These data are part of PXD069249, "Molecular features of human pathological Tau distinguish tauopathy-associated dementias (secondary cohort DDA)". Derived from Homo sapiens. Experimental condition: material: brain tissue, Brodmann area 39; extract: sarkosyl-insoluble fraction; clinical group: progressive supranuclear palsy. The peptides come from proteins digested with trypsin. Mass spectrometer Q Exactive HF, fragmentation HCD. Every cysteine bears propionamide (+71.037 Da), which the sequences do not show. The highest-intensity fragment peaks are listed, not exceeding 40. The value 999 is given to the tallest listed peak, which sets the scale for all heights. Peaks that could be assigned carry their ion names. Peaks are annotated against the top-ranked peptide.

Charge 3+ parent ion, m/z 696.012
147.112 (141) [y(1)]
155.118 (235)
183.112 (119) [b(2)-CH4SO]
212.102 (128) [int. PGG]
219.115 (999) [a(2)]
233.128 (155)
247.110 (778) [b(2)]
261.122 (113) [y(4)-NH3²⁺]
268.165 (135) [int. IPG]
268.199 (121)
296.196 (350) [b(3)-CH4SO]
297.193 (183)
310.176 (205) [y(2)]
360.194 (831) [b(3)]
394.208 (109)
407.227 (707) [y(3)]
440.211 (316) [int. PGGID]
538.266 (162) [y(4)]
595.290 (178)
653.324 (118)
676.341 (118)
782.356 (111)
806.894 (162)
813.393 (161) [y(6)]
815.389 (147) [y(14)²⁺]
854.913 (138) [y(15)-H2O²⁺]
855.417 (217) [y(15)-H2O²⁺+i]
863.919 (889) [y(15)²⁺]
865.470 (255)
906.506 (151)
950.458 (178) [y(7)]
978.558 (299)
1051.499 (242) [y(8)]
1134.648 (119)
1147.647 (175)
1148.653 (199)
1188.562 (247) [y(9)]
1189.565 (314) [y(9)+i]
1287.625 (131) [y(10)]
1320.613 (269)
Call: M[+15.9949]VIPGGIDVHTHFQMPYK
Probability: 0.99
Other candidates: -
PTMs: oxidation on M1 | Chemical formula: C95H144N24O25S2 | Theoretical neutral mass: 2085.0176 Da | Explained intensity: 72% | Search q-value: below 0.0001 | Source protein: Dihydropyrimidinase-related protein 3 (DPYSL3, Q14195) | Residues: 64-81 | Protein's organism: Homo sapiens | Observed mass: 2085.014 Da | Order taken from the database: M1-V2, G5-D8, F13-Q14